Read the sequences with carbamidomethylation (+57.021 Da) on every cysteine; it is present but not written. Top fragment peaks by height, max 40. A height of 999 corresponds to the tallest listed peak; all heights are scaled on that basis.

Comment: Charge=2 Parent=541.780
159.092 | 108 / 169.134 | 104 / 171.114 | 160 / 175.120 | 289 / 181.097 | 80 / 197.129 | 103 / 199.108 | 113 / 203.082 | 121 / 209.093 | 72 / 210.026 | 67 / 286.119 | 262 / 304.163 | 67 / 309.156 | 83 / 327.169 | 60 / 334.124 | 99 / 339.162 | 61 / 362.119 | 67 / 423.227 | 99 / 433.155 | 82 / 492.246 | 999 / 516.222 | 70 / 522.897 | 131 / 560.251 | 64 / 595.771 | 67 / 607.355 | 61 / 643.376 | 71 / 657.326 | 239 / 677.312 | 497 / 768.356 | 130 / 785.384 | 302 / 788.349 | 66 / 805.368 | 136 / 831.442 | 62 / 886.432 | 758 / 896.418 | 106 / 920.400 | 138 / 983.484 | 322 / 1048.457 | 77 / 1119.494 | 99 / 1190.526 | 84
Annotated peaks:
y_3 +FEK 423.227
y_5 +SF 657.326
y_6 +Q 785.384
y_7 +T 886.432
y_8 +P 983.484
y_8^2 492.246
b_2 +VP 197.129
y_6-NH3 768.356
a_2 169.134
int(PT-CO) 171.114
int(PT-H2O) 181.097
int(PT) 199.108
int(PTQ-H2O) 309.156
int(PTQ) 327.169
Sequence: VPTQSFFEK [near certain, 99%]
Elemental formula: C51H75N11O15; Theoretical neutral mass: 1081.5444 Da; Share of listed intensity explained: 54%; Bonds covered: 5 of 8; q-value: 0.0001; Taxon: Chlamydomonas reinhardtii; Observed mass: 1081.545 Da; Residues whose order the peaks leave open: S5-F6, F7-K9

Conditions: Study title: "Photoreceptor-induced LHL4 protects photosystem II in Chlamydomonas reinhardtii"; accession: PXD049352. The sample was prepared from Chlamydomonas reinhardtii. Digested with trypsin. The mass spectrometer was Orbitrap Exploris 480.